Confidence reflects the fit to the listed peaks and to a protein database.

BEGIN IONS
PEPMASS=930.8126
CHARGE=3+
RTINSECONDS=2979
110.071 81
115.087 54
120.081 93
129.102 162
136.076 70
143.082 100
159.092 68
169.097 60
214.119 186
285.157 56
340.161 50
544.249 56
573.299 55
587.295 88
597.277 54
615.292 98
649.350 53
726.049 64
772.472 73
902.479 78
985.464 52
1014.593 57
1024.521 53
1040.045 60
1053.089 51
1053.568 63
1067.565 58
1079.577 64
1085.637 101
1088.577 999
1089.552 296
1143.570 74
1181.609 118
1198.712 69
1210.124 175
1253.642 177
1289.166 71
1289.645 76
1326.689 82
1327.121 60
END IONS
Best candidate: AAAASGWPYEDLCEKIAELSLATPRK (probable, 90%)
Molecular formula: C124H196N32O39S
Monoisotopic mass: 2789.4058 Da
Matched intensity: 67%
Backbone bonds with an ion: 11 of 25
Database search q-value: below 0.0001
Protein match: D-alanine--D-alanine ligase (ddl, B2UPW3)
Measured neutral mass: 2789.416 Da
Fragment matches: 115.087: a2, 129.102: y1-H2O, 136.076: immonium Y, 143.082: b2, 159.092: immonium W, 214.119: b3, 285.157: b4, 587.295: a7, 597.277: b7-H2O, 615.292: b7, 772.472: y7, 1014.593: y9, 1040.045: y18^2+, 1079.577: y19-H2O^2+, 1085.637: y10, 1088.577: y19^2+, 1181.609: y20^2+, 1198.712: y11, 1210.124: y21^2+, 1253.642: y22^2+, 1289.166: y23^2+

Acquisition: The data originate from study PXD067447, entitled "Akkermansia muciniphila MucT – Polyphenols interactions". Sample: Akkermansia muciniphila ATCC BAA-835. Recorded for this sample: strain: MucT (ATCC BAA-835); material: cells; medium: basal medium; treatment: vehicle control; time: 21 h. Proteins were proteolysed with trypsin. Spectra were acquired by HCD fragmentation; the instrument was Orbitrap Exploris 480.